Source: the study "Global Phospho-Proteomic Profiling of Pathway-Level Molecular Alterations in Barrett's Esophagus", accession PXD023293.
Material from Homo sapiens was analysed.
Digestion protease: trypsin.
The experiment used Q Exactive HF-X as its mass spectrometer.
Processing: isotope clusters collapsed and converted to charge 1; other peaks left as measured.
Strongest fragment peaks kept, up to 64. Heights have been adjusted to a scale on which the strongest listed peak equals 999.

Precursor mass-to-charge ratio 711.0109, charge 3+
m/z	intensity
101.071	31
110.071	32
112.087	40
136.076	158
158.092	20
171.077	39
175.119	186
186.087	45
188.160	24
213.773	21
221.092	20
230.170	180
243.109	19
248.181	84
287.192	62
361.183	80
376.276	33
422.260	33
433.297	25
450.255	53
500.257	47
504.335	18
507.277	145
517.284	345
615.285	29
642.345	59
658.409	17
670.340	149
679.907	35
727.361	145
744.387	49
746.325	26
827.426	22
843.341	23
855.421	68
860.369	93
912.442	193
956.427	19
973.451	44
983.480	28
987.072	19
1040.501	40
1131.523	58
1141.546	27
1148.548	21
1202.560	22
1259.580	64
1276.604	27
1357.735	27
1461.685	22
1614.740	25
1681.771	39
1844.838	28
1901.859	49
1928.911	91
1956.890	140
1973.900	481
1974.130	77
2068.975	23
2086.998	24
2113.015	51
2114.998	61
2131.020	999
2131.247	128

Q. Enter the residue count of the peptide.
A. Length: 18 residues.

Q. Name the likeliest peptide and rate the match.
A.
1. [+229.1629]-GYGYGQGAGTLNMDRGER | secure

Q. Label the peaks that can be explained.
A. 101.071 = immonium Q; 112.087 = immonium R-NH3; 136.076 = immonium Y; 158.092 = y1-NH3; 175.119 = y1; 186.087 = internal-GQ; 221.092 = internal-YG; 230.170 = tag ion; 243.109 = internal-GQG; 287.192 = b1; 361.183 = y3; 422.260 = a2; 450.255 = b2; 500.257 = y4-NH3; 507.277 = b3; 517.284 = y4; 615.285 = y5-NH3; 642.345 = a4; 670.340 = b4; 727.361 = b5; 746.325 = y6-NH3; 827.426 = a6; 855.421 = b6; 860.369 = y7-NH3; 912.442 = b7; 973.451 = y8-NH3; 983.480 = b8; 1040.501 = b9; 1131.523 = y10-NH3; 1141.546 = b10; 1148.548 = y10; 1202.560 = y11-NH3; 1259.580 = y12-NH3; 1276.604 = y12; 1461.685 = y14; 1614.740 = b14; 1681.771 = y16; 1844.838 = y17; 2131.020 = p

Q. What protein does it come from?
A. Cysteine and glycine-rich protein 2 (CSRP2, Q16527), residues 70 to 87.

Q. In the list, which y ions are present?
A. y1, y3, y4, y10, y12, y14, y16 and y17.